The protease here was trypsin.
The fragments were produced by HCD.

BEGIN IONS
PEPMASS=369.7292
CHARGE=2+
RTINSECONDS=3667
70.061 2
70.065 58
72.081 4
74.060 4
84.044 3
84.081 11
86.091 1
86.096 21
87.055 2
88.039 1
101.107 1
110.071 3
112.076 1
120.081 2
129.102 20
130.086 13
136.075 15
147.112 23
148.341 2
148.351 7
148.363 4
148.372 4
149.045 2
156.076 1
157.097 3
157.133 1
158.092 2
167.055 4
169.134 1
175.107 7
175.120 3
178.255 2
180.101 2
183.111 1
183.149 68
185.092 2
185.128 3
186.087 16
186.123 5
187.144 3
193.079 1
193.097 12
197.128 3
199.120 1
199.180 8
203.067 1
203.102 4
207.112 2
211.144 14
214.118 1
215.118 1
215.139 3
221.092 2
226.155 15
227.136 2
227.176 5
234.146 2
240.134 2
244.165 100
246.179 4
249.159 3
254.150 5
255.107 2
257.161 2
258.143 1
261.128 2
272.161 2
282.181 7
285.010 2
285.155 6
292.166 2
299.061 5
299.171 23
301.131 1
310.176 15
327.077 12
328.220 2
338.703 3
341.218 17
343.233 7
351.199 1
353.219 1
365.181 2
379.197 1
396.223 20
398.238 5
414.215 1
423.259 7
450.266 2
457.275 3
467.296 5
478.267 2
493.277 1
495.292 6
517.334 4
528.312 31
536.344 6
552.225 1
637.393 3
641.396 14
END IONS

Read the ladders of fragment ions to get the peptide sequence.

The precursor's neutral mass is 737.444 Da, given m/z 369.7292 and charge 2+.

y series, read from the C-terminus, beginning at water plus a proton (19.018):
y1 147.112: +128.094 = K
y2 244.165: +97.053 = P
y3 343.233: +99.068 = V
y4 457.275: +114.042 = N
y5 528.312: +71.037 = A
y6 641.396: +113.084 = L/I
Last y ion to whole peptide (MH+): 97.06 = P

Series: b; read from: N-terminus; start: a proton (1.007):
b2 211.144: +210.137 = a gap that may be L/I + P (this step gives no order)
b3 282.181: +71.037 = A
b4 396.223: +114.042 = N
b5 495.292: +99.069 = V
Mass difference, last b ion to MH+ minus H2O: 225.15 = a gap that may be K + P (this step gives no order)

The sequence assigned to this spectrum is PIANVPK, and its computed mass is 737.444 Da. The ladders do not distinguish L from I.

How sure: 0.99
Assigned peaks: {"70.065": "Imm-P", "72.081": "Imm-V", "84.081": "Imm-K-NH3", "86.096": "Imm-L/I", "87.055": "Imm-N", "101.107": "Imm-K", "129.102": "y1-H2O", "130.086": "y1-NH3", "147.112": "y1", "157.133": "int(IA-CO)", "158.092": "int(AN-CO)", "169.134": "int(VP-CO)", "183.149": "a2", "185.128": "int(IA)", "186.087": "int(AN)", "186.123": "int(NV-CO)", "197.128": "int(VP)", "211.144": "b2", "214.118": "int(NV)", "226.155": "y2-H2O", "227.136": "y2-NH3", "244.165": "y2", "282.181": "b3", "285.155": "int(ANV)", "299.171": "int(IAN)", "343.233": "y3", "379.197": "b4-NH3", "396.223": "b4", "398.238": "int(IANV)", "457.275": "y4", "467.296": "a5", "478.267": "b5-NH3", "495.292": "b5", "528.312": "y5", "641.396": "y6"}